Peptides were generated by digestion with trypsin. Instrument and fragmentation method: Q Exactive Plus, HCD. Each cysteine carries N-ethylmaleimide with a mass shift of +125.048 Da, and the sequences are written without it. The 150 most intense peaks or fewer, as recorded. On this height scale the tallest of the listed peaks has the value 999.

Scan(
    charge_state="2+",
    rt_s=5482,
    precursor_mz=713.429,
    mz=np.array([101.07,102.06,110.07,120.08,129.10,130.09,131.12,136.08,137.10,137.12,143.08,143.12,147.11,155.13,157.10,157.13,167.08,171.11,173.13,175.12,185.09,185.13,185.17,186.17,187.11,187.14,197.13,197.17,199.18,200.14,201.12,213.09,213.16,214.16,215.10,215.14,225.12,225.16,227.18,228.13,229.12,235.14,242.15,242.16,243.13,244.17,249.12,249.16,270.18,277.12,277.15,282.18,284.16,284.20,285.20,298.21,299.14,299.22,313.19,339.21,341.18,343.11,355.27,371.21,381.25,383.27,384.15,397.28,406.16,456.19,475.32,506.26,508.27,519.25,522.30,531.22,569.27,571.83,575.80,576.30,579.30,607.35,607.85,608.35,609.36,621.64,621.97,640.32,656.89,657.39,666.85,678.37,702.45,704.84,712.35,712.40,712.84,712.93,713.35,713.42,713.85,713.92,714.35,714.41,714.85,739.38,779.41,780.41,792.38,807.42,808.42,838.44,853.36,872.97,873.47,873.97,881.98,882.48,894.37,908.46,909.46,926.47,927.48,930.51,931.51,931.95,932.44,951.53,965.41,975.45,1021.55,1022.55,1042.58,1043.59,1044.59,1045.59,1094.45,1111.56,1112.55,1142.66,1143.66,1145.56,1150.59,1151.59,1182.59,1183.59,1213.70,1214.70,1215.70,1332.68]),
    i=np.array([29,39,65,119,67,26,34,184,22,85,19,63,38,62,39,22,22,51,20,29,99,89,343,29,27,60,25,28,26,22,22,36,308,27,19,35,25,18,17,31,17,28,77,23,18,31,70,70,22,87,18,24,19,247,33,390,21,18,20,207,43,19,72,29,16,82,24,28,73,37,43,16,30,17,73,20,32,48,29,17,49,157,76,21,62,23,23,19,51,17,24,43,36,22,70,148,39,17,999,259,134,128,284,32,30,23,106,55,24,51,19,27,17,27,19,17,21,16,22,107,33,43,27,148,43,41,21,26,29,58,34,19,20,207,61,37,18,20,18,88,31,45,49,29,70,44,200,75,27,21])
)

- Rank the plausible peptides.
  LVAVLCNLK[+8.0142]PSK[+8.0142] 0.99

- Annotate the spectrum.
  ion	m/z
a2	185.17
b2	213.16
b3	284.20
y8	1043.59
y3	339.21
y10	1213.70
y10++	607.35
y7	930.51
y9	1142.66
y1-H2O	137.12
b4	383.27
y10++ isotope	607.85
y10 isotope	1214.70
y8++	522.30
a4	355.27
y1	155.13
y8 isotope	1044.59
y11++	656.89
y9++	571.83
y7 isotope	931.51
y4	475.32
internal LCN	456.19
y8 2nd isotope	1045.59
y6	702.45
b3 isotope	285.20
internal LCNL	569.27
y9 isotope	1143.66
a2 isotope	186.17
b2 isotope	214.16
y10 2nd isotope	1215.70
b8	951.53
y2	242.16
internal VAV	270.18
y10++ 2nd isotope	608.35
y11++ isotope	657.39

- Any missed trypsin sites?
  It has none.

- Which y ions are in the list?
  y1, y2, y3, y4, y6, y7, y8, y9, y10 and y11.

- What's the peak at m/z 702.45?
  The peak at m/z 702.45 is y6: the last 6 residues (NLKPSK), charge 1+.